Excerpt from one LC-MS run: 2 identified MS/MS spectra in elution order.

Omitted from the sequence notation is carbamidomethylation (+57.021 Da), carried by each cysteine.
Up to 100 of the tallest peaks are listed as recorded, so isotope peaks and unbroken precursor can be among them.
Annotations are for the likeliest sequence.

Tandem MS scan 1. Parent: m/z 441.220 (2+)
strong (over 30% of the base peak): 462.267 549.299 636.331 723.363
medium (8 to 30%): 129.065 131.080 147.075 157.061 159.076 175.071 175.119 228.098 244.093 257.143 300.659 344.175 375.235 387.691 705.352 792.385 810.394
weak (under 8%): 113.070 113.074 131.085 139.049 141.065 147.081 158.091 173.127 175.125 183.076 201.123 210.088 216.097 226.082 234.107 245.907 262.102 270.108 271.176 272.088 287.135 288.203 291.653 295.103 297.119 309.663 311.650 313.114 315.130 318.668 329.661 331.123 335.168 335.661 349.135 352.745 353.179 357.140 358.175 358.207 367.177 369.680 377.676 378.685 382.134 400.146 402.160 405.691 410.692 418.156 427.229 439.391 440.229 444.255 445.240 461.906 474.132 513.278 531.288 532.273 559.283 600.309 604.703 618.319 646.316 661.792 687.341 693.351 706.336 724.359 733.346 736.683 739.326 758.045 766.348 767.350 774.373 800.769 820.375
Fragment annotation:
175.119,y1 +R
288.203,y2 +I
375.235,y3 +S
462.267,y4 +S
549.299,y5 +S
636.331,y6 +S
318.668,y6^2+
723.363,y7 +S
810.394,y8 +S
159.076,b2 +AS
158.091,y1-17
271.176,y2-17
358.207,y3-17
444.255,y4-18
445.240,y4-17
531.288,y5-18
532.273,y5-17
618.319,y6-18
309.663,y6-18^2+
705.352,y7-18
706.336,y7-17
353.179,y7-18^2+
792.385,y8-18
141.065,b2-18
228.098,b3-18
315.130,b4-18
402.160,b5-18
131.080,a2
147.075,SS-28 internal
157.061,SS-18 internal
173.127,SI-28 internal
175.071,SS internal
201.123,SI internal
244.093,SSS-18 internal
262.102,SSS internal
349.135,SSSS internal
Likeliest peptide: ASSSSSSIR [very high, 99%]
Protein's organism: Homo sapiens

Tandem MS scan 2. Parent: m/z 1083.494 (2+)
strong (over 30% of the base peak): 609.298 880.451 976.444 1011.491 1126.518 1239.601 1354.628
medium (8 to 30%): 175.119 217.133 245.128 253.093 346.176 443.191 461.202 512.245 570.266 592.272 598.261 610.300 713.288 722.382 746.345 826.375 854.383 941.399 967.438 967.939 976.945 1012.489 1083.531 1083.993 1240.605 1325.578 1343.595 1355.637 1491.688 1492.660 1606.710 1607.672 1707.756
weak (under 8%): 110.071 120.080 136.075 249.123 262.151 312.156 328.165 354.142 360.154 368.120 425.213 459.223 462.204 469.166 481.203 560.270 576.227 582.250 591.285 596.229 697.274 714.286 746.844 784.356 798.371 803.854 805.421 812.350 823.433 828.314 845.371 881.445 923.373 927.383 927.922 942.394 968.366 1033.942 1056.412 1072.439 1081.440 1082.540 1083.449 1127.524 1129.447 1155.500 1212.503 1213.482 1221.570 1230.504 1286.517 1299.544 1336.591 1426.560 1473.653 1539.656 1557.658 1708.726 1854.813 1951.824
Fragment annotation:
175.119,y1 +R
262.151,y2 +S
425.213,y3 +Y
512.245,y4 +S
609.298,y5 +P
722.382,y6 +I
823.433,y7 +T
880.451,y8 +G
1011.491,y9 +M
1126.518,y10 +D
1239.601,y11 +L
1354.628,y12 +D
1491.688,y13 +H
746.345,y13^2+
1606.710,y14 +D
803.854,y14^2+
1707.756,y15 +T
854.383,y15^2+
1854.813,y16 +F
927.922,y16^2+
976.444,y17^2+ +P
312.156,b3 +VDP
459.223,b4 +F
560.270,b5 +T
812.350,b7 +DH
927.383,b8 +D
1155.500,b10 +LD
591.285,y5-18
592.272,y5-17
805.421,y7-18
845.371,y15-18^2+
967.438,y17-18^2+
784.356,a7
217.133,PF-28 internal
245.128,PF internal
249.123,FT internal
253.093,DH internal
328.165,PFT-18 internal
346.176,PFT internal
354.142,TDH internal
360.154,DPF internal
368.120,DHD internal
461.202,DPFT internal
469.166,TDHD internal
481.203,DHDL internal
598.261,PFTDH internal
713.288,PFTDHD internal
110.071,imm. H
120.080,imm. F
136.075,imm. Y
462.204,DPFT internal M+1
610.300,y5 M+1
714.286,PFTDHD internal M+1
746.844,y13^2+ M+1
967.939,y17-18^2+ M+1
976.945,y17^2+ M+1
1012.489,y9 M+1
1127.524,y10 M+1
1240.605,y11 M+1
1355.637,y12 M+1
Likeliest peptide: VDPFTDHDLDMGTIPSYSR [very high, 99%]
Protein's organism: Homo sapiens

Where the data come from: In terms of species, the sample is from Homo sapiens. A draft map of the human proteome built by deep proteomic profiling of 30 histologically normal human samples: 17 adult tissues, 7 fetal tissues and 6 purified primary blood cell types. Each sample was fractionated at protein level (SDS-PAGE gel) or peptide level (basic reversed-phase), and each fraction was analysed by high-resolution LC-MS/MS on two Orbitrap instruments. The sample: clinical group: histologically normal; time: adult; material: B cells; extract: basic reversed-phase peptide fractionation; method: basic reversed-phase fractionation, LTQ Orbitrap Elite; fraction: 09. Enzyme used for proteolysis: trypsin. Spectra were acquired by HCD fragmentation.